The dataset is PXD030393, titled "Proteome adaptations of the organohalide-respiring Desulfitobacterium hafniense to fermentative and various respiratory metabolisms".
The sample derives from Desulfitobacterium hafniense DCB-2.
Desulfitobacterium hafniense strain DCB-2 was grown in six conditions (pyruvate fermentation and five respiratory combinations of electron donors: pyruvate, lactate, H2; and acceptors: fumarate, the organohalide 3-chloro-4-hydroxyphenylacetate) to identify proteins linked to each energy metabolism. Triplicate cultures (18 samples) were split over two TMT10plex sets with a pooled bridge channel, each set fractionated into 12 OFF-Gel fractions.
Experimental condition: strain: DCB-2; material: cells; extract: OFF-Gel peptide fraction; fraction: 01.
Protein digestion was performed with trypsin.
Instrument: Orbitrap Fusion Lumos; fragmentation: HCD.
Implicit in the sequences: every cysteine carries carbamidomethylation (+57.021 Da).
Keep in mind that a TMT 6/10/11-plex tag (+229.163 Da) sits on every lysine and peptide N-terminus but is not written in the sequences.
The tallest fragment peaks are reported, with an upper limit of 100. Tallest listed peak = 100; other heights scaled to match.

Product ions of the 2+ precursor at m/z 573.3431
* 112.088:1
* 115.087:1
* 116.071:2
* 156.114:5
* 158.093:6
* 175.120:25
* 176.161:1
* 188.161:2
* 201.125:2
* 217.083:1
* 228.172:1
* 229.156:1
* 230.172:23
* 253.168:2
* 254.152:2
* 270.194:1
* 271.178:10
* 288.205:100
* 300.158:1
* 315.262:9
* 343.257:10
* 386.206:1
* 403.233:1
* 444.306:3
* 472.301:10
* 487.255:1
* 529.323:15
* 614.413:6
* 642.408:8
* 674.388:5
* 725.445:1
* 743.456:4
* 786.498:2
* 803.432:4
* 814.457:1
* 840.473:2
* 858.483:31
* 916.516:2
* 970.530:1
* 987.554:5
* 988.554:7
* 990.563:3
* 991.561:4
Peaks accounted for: 175.120 = y1, 288.205 = y2, 403.233 = y3, 674.388 = y6, 803.432 = y7, 343.257 = b1, 472.301 = b2, 529.323 = b3, 642.408 = b4, 743.456 = b5, 858.483 = b6, 158.093 = y1-NH3, 270.194 = y2-H2O, 271.178 = y2-NH3, 386.206 = y3-NH3, 487.255 = y4-NH3, 725.445 = b5-H2O, 840.473 = b6-H2O, 315.262 = a1, 444.306 = a2, 614.413 = a4, 217.083 = internal TD, 300.158 = internal EGI, 112.088 = imm(R-NH3), 230.172 = intact tag
ID: IEGITDLR (99%)
PTMs: only the fixed ones | Elemental formula: C47[13C]4H89N12[15N]O16 | Backbone bonds with an ion: 7 of 7 | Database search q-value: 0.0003 | Source protein: DNA gyrase subunit A (gyrA, B8FXX1) | Location: 288-295